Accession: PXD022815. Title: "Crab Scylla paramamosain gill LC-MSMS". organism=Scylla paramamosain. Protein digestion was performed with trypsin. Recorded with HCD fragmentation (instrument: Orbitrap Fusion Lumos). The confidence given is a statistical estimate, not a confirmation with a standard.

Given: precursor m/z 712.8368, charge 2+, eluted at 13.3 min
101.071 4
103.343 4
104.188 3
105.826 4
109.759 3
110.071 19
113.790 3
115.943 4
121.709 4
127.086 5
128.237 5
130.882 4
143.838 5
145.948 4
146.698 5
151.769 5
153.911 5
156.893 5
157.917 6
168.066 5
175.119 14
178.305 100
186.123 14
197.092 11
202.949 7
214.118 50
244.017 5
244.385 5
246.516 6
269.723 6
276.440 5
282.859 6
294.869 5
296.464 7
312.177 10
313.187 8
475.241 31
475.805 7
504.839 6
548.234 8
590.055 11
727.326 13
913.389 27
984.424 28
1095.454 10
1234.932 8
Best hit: VNVQAGEHDYHR (prob. 99%)
Precursor mass error: -0.2 ppm
Matched intensity: 48%
Bonds covered: 8 of 11
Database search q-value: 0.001
Precursor neutral mass: 1423.659 Da
Termini: one end was not made by the enzyme
Residues the ladder does not order: V1-N2, G6-E7, H8-D9
Peak identities:
101.071 → imm Q
110.071 → imm H
175.119 → y1
186.123 → a2
197.092 → b2-NH3
214.118 → b2
312.177 → y2
313.187 → b3
475.241 → y3
548.234 → y9-NH3++
727.326 → y5
913.389 → y7
984.424 → y8
1095.454 → y9-NH3